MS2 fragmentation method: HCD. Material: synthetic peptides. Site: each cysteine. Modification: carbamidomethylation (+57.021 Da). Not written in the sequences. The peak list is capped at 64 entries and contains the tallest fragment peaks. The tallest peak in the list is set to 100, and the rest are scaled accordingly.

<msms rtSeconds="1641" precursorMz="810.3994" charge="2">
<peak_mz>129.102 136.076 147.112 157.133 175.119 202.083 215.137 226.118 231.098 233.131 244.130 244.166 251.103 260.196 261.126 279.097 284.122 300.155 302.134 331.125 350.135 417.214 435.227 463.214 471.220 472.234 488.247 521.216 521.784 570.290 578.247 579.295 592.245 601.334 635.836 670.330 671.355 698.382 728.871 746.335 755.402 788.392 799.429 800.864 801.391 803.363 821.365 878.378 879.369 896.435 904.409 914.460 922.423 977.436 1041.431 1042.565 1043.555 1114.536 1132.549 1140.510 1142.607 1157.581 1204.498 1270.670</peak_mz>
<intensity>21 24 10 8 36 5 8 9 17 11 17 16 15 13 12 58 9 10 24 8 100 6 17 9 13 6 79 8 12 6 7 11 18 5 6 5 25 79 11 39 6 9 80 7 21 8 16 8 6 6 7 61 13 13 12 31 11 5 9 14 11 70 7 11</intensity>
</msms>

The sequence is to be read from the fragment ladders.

Converting the precursor at m/z 810.3994 (2+) to neutral mass gives 1618.784 Da.

y series (read from the C-terminus; start 19.018, water plus a proton):
y1 175.119: +156.101 = R
y ion 488.247: +313.128 = residues left unassigned
y ion 601.334: +113.087 = L/I
y ion 698.382: +97.048 = P
y ion 799.429: +101.047 = T
y ion 914.460: +115.031 = D
y ion 1042.565: +128.105 = K
y ion 1157.581: +115.016 = D
y ion 1270.670: +113.089 = L/I
From the final y ion to the whole peptide (MH+): 349.12 = residues left unassigned

From the N-terminus, the b series, with one proton (1.007) as its origin:
b2 279.097: +278.090 = a gap that could be D + Y, or F + M, or M + M(+15.99)
b3 350.135: +71.038 = A
b4 463.214: +113.079 = L/I
b5 578.247: +115.033 = D
b7 821.365: +243.118 = a gap that could be D + K, or G + W, or R + S
b8 922.423: +101.058 = T
b10 1132.549: +210.126 = a gap that could be L/I + P

Together the steps give [gap 278.090]ALDKDTPL[gap 313.128]R, with each open stretch written as its mass. L is written for L/I.

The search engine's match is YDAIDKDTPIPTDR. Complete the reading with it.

Gap 278.090 -> YD (278.090)
Gap 313.128 -> PTD (313.127)
Its calculated mass is 1618.784 Da, and the precursor gives 1618.784.

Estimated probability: 99%
Fragment assignments:
175.119 y1 +R
488.247 y4 +PTD
601.334 y5 +I
698.382 y6 +P
799.429 y7 +T
914.460 y8 +D
1042.565 y9 +K
521.784 y9++
1157.581 y10 +D
579.295 y10++
1270.670 y11 +I
635.836 y11++
671.355 y12++ +A
728.871 y13++ +D
279.097 b2 +YD
350.135 b3 +A
463.214 b4 +I
578.247 b5 +D
821.365 b7 +KD
922.423 b8 +T
1132.549 b10 +PI
471.220 y4-NH3
896.435 y8-H2O
570.290 y10-H2O++
803.363 b7-H2O
904.409 b8-H2O
1114.536 b10-H2O
251.103 a2
435.227 a4
801.391 precursor-H2O++
244.130 DK internal
300.155 DAI internal
136.076 immonium Y